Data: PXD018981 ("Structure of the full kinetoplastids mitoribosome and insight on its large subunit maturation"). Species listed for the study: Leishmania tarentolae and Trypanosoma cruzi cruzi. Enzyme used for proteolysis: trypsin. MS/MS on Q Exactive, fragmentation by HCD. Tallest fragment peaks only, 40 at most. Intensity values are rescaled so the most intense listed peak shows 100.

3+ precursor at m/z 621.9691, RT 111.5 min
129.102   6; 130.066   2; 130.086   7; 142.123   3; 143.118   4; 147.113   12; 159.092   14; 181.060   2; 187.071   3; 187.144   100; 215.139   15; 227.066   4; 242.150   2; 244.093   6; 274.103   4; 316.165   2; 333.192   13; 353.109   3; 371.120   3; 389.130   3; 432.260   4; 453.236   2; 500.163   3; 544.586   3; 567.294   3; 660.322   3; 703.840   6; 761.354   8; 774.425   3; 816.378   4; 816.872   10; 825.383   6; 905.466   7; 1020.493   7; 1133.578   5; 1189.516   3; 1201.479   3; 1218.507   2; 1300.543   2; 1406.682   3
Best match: TLQDSGELDMARDVWK 99%
Modifications: none
Elemental formula: C79H126N22O28S
Bonds covered: 11 of 15
Protein: Uncharacterized protein (LtaPh_2409100, A0A640KI98)
Position in protein: 183-198
Species: Leishmania tarentolae
Residues whose order the peaks leave open: T1-L2, G6-E7, A11-D13
What each peak is:
129.102 y1-H2O
130.086 y1-NH3
147.113 y1
159.092 W immonium
187.071 int GE
187.144 a2
215.139 b2
242.150 int LQ
244.093 int QD
274.103 int SGE
316.165 y2-NH3
333.192 y2
389.130 int DSGE
432.260 y3
453.236 y7++
567.294 y9++
660.322 y11++
703.840 y12++
761.354 y13++
774.425 y6
816.378 y14-H2O++
816.872 y14-NH3++
825.383 y14++
905.466 y7
1020.493 y8
1133.578 y9
1406.682 y12